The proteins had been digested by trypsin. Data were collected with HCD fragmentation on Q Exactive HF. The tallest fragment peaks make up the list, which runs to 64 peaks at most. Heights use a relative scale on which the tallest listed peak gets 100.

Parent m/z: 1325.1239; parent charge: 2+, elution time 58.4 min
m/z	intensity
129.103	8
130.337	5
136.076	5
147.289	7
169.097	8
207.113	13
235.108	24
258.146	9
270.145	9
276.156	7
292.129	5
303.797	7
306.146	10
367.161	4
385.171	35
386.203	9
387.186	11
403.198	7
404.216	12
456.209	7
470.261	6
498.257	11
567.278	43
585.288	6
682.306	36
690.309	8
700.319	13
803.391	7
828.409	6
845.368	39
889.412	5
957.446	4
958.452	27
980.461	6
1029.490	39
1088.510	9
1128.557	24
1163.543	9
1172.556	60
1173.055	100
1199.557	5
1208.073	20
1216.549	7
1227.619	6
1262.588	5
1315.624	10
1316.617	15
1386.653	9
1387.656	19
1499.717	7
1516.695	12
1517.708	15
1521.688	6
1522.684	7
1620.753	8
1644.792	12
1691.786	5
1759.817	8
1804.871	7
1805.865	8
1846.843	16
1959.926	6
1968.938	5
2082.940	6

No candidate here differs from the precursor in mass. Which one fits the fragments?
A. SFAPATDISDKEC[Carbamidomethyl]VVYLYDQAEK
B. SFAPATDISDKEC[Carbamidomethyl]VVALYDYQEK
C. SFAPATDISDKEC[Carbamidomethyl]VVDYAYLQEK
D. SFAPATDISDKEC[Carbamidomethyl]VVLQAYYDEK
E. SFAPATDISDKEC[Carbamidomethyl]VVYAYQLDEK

(B)
How many b and y ions match? 23 for A, 30 for B, 24 for C, 23 for D and 23 for E.

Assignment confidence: 99%
Ion assignments: {"y20 2+ iso1": 1173.06, "y20 2+": 1172.56, "y4": 567.28, "y6": 845.37, "y8": 1029.49, "y5": 682.31, "internal-PATD": 385.17, "y7": 958.45, "b2": 235.11, "y9": 1128.56, "y21 2+": 1208.07, "y11": 1387.66, "y15": 1846.84, "prec-NH3 2+": 1316.62, "y12 iso1": 1517.71, "a2": 207.11, "y12": 1516.70, "y13": 1644.79, "y3": 404.22, "internal-PATDI": 498.26, "y3-NH3": 387.19, "b3": 306.15, "y2-H2O": 258.15, "y18 2+": 1088.51, "internal-PAT": 270.15, "y3-H2O": 386.20, "y20-H2O 2+": 1163.54, "b15": 1620.75, "b17 iso1": 1805.87, "y14": 1759.82, "y1-H2O": 129.10, "internal-AP": 169.10, "b7": 690.31, "y2": 276.16, "b14 iso1": 1522.68, "b4": 403.20, "b8": 803.39, "b17": 1804.87, "y16 2+": 980.46, "b14": 1521.69, "y10": 1227.62, "y16": 1959.93, "internal-PATDIS": 585.29, "b19": 2082.94, "immonium Y": 136.08, "b12": 1262.59, "internal-YQ": 292.13, "y21-NH3 2+": 1199.56, "b16": 1691.79}